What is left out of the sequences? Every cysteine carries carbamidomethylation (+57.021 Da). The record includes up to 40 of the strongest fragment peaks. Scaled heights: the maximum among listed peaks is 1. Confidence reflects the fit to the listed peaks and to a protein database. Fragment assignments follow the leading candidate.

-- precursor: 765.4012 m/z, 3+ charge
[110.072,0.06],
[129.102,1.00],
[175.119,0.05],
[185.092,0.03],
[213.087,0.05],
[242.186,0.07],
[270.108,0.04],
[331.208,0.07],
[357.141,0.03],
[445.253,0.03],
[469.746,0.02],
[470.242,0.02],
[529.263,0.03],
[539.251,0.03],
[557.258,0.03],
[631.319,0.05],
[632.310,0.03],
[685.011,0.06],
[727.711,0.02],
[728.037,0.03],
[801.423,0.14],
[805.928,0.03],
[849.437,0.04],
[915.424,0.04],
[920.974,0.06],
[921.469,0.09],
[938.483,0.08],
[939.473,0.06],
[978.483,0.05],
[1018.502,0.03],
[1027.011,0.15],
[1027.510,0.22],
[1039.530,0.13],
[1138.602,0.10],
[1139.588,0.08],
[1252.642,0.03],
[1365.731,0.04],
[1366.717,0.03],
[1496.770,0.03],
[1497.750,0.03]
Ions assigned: 110.072 (imm H), 175.119 (y1), 185.092 (int(PD-CO)), 213.087 (int(PD)), 242.186 (b2), 270.108 (int(PDG)), 331.208 (y3), 357.141 (int(PDGS)), 445.253 (y4), 469.746 (y9²⁺), 557.258 (int(PDGSSL)), 631.319 (y6), 685.011 (y20³⁺), 727.711 (y21³⁺), 801.423 (y8), 920.974 (y18²⁺), 921.469 (y18²⁺ M+1), 938.483 (y9), 978.483 (y19²⁺), 1018.502 (y20-NH3²⁺), 1027.011 (y20²⁺), 1027.510 (y20²⁺ M+1), 1039.530 (y10), 1138.602 (y11), 1139.588 (b11-NH3), 1365.731 (y13), 1496.770 (y14)
Best match: IKPDGSSLMNIVTHGIGENGVR (confidence 0.99)
Chemical formula: C97H164N30O32S
Calculated mass: 2293.1849 Da
Error: -1.3 ppm
Intensity explained: 56%
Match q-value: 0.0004
Source protein: Low-density lipoprotein receptor-related protein 2 (LRP2, P98164)
Residues: 2127-2148
Organism: Homo sapiens
Residues the ladder does not order: G5-L8, N10-I11, G15-I16, G17-E18, G20-V21

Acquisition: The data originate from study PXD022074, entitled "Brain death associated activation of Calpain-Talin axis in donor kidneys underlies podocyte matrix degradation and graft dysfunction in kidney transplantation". The sample comes from Homo sapiens. Enzymatic digestion was performed using trypsin. MS used: Q Exactive HF.